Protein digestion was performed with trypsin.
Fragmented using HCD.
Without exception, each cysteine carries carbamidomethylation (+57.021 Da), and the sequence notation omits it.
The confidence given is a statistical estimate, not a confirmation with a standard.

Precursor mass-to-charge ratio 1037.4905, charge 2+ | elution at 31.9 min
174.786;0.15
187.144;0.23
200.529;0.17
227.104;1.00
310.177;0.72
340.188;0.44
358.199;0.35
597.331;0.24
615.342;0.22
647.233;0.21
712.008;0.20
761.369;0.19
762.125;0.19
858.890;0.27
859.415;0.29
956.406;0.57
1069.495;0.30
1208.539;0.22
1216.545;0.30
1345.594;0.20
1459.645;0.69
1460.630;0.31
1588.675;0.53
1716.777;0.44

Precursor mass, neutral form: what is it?
Evaluating 2 × (m/z − 1.00728) gives 2072.966 Da.

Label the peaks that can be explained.
310.177 y2; 956.406 y7; 1069.495 y8; 1216.545 y9; 1345.594 y10; 1459.645 y11; 1588.675 y12; 1716.777 y13; 858.890 y13^2+; 358.199 b3; 615.342 b5; 227.104 b2-18; 340.188 b3-18; 597.331 b5-18

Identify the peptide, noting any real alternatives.
[+42.0106]-TTIKENEFLCDEEIYK
Est. probability: 0.99

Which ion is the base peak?
m/z 227.104 is b2-18: the first 2 residues (TT), charge 1+ after loss of water.

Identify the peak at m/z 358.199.
The identity of the m/z 358.199 peak is b3: the first 3 residues (TTI), charge 1+.

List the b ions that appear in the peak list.
b3 and b5.

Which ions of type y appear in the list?
y2, y7, y8, y9, y10, y11, y12 and y13.